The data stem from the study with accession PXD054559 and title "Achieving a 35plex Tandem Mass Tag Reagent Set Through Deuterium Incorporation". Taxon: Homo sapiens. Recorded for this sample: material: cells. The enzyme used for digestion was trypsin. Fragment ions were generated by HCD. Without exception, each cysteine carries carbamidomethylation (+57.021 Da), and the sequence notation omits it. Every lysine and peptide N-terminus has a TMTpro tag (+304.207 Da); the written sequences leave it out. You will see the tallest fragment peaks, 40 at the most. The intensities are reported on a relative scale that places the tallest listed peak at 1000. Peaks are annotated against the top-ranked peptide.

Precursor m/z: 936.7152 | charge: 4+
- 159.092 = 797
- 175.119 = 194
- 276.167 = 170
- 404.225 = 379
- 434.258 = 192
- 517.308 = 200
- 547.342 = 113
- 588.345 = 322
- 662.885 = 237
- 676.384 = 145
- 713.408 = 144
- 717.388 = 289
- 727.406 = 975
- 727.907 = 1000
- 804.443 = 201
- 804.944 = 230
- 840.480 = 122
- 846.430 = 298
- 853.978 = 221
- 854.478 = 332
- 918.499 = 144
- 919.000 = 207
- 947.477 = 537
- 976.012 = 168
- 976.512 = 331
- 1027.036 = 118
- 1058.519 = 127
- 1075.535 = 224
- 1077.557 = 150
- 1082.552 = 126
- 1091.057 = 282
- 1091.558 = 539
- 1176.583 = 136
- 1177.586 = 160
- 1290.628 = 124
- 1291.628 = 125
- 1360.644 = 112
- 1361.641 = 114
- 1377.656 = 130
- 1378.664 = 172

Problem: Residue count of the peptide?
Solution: The peptide is 27 residues long.

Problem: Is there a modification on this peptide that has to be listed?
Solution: No modification to report.

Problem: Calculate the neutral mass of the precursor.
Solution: Neutral mass = 4 × (m/z − 1.00728) = 3742.832 Da.

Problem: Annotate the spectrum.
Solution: y(1)+ 175.12, y(2)+ 276.17, y(3)+ 404.23, y(4)+ 517.31, y(5)+ 588.35, y(6)+ 717.39, y(7)+ 846.43, y(8)+ 947.48, y(9)+ 1075.54, y(10)+ 1176.58, y(11)+ 1290.63, y(12)+ 1377.66, b(1)+ 434.26, b(2)+ 547.34, b(3)+ 676.38, b(6)++ 662.89, b(7)++ 727.41, b(9)++ 804.44, b(10)++ 853.98, b(11)++ 918.50, b(12)++ 976.01, b(14)++ 1091.06, y(9)-NH3+ 1058.52, y(12)-NH3+ 1360.64, b(14)-NH3++ 1082.55, immonium W 159.09, b(7)++ isotope 727.91, b(9)++ isotope 804.94, b(10)++ isotope 854.48, b(11)++ isotope 919.00, b(12)++ isotope 976.51, b(14)++ isotope 1091.56, y(10)+ isotope 1177.59, y(11)+ isotope 1291.63, y(12)-NH3+ isotope 1361.64, y(12)+ isotope 1378.66

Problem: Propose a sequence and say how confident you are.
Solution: EIEESKEPGVEDTEWSNTQTEEAIQTR
Confidence: 99%
Runners-up: none close

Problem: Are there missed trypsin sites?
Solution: 1 skipped, after K6.

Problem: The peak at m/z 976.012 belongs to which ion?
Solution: The peak at m/z 976.012 is the ion b(12)++, which here means the first 12 residues (EIEESKEPGVED), charge 2+.

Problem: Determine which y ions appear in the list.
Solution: y1, y2, y3, y4, y5, y6, y7, y8, y9, y10, y11 and y12.